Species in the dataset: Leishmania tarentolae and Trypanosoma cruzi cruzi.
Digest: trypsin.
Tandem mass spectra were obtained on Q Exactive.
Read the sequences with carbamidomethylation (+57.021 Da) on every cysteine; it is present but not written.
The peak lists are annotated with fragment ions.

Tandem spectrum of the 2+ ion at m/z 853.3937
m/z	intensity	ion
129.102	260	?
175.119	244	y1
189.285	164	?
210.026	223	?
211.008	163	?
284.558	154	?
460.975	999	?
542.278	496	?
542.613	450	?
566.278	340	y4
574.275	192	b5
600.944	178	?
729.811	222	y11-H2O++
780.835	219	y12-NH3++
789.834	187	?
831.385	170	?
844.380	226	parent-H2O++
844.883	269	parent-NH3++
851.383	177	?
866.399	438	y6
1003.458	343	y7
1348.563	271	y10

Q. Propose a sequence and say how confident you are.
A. KTQTDEHWNPYMR
Confidence: 99%
Runners-up: none

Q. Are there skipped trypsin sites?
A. Yes, 1; the enzyme did not cut after K1.

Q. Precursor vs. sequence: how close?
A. Theory gives m/z 853.3912; the error is then +2.9 ppm.

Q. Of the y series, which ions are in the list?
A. y1, y4, y6, y7 and y10.

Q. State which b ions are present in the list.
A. b5.